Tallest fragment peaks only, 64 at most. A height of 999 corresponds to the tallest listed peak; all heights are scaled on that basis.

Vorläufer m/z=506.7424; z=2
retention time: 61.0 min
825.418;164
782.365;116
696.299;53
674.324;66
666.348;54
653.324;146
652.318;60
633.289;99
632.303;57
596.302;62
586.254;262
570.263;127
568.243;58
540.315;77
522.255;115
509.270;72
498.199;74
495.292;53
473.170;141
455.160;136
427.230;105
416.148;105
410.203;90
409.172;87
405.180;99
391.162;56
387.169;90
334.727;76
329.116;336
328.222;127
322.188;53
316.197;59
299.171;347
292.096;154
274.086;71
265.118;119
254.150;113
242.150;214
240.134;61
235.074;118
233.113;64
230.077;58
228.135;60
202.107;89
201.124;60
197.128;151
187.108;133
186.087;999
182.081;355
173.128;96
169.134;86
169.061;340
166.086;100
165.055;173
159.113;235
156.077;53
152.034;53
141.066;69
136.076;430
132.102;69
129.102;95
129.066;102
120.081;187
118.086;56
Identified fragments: y1+ 182.08; y2+ 329.12; y3+ 416.15; y4+ 473.17; y5+ 586.25; b2+ 186.09; b3+ 299.17; b4+ 427.23; b5+ 540.32; y2-CH4SO+ 265.12; y4-CH4SO+ 409.17; y4-H2O+ 455.16; y5-CH4SO+ 522.26; y5-H2O+ 568.24; y6-H2O+ 696.30; b2-NH3+ 169.06; b4-NH3+ 410.20; internal SM[Oxidation] 235.07; internal QL 242.15; internal GSM[Oxidation]-H2O 274.09; internal GSM[Oxidation] 292.10; internal LGSM[Oxidation] 405.18; immonium Y 136.08
Best match: GQLQLGSM[Oxidation]Y - 99%
Calculated monoisotopic mass: 1011.4695 Da | Precursor error: +0.7 ppm | Source protein: Protein sel-1 homolog 1 (SEL1L, Q9UBV2) | Residues: 485-493 | Protein's organism: Homo sapiens | Measured neutral mass: 1011.470 Da

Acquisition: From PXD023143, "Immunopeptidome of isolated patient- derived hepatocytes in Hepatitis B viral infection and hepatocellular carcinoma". Sampled organism(s): Homo sapiens. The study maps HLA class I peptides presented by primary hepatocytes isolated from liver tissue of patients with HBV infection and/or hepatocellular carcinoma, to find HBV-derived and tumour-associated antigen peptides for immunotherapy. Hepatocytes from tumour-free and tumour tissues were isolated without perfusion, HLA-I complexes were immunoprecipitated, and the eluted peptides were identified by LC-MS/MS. HLA-I immunoprecipitation from isolated hepatocytes; peptides eluted with 0.15% TFA, 10 kDa filtered, C18/HLB desalted; nanoLC (50 cm C18, 2 h gradient) on Orbitrap Fusion Lumos, positive mode, DDA with HCD fragmentation. The sample: extract: HLA-I bound peptides (immunoprecipitation). Protease: none. MS2 spectra: HCD, acquired on Orbitrap Fusion Lumos.